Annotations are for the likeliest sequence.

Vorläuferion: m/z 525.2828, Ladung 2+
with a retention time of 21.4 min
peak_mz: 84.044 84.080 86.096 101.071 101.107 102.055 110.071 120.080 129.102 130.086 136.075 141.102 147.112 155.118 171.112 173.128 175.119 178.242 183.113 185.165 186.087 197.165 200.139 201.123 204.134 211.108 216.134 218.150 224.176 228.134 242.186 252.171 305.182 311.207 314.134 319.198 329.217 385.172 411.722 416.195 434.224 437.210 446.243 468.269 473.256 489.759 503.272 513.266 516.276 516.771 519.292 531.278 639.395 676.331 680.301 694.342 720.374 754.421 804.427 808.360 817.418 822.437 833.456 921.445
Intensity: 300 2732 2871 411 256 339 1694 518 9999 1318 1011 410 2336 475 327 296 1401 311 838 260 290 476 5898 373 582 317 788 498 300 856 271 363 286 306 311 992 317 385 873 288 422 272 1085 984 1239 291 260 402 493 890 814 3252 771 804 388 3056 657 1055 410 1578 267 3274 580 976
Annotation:
84.080	immonium K-NH3
86.096	immonium L/I
101.107	immonium K
129.102	y1-H2O
130.086	y1-NH3
136.075	immonium Y
147.112	y1
200.139	a2
201.123	y2-NH3
211.108	b2-NH3
218.150	y2
228.134	b2
242.186	IK internal
314.134	PDT internal
319.198	y3
385.172	PDTA internal
411.722	y7²⁺
434.224	y4
468.269	y8²⁺
513.266	y5-H2O
516.276	parent-H2O²⁺
516.771	parent-NH3²⁺
519.292	b4
531.278	y5
676.331	y6-H2O
694.342	y6
804.427	y7-H2O
822.437	y7
Proposed peptide: NIKYPDTAK (prob. 99%)
Modifications: none; Formula: C47H76N12O15; Error: -4.1 ppm; Explained intensity: 69%; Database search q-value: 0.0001; Stretches of unproven order: none

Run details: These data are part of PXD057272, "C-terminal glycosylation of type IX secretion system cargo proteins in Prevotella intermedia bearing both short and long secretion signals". Taxon: Prevotella intermedia ATCC 25611 = DSM 20706. The sample: strain: ATCC 25611; medium: brain-heart infusion and tryptic soy broth with hemin, vitamin K and cysteine; time: 24 h growth. The digest was prepared with trypsin. MS used: Orbitrap Fusion Lumos.